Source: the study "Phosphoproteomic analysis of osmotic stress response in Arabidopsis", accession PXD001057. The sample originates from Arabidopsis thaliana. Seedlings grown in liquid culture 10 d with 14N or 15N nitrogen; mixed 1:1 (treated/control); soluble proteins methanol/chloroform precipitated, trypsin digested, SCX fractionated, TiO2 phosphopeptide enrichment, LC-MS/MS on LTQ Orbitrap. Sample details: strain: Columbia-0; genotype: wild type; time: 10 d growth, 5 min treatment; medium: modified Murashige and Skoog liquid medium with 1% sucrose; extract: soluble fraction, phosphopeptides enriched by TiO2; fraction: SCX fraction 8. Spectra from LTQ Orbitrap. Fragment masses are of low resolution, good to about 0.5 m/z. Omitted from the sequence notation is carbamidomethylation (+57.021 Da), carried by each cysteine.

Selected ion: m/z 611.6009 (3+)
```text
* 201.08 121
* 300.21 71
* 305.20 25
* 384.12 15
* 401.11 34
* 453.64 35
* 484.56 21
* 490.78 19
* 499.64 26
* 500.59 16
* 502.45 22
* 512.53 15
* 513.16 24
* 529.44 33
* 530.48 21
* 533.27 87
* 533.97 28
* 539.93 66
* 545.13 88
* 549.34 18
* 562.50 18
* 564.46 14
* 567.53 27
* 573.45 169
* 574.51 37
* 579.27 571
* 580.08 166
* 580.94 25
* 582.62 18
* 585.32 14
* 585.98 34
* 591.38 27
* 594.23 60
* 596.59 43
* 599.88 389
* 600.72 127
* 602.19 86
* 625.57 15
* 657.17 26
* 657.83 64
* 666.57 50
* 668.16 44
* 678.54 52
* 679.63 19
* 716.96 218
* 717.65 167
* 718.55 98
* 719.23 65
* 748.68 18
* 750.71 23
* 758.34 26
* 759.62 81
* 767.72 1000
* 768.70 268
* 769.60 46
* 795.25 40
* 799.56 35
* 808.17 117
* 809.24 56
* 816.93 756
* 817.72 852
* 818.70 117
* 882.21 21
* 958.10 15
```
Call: AEVTTEKAS[+79.9663]SAEEDGTK (uncertain); AEVTTEKASS[+79.9663]AEEDGTK (uncertain)
Organism: Arabidopsis thaliana | Measured neutral mass: 1831.781 Da
Labelled peaks (first sequence): b2 = 201.08; b3 = 300.21; y3 = 305.20; b4 = 401.11; y15+++ = 545.13; prec-H3PO4+++ = 579.27; y11++ = 602.19; y12++ = 666.57; y13++ = 716.96; b7 = 759.62; y14++ = 767.72; y15-H2O++ = 808.17; y15++ = 816.93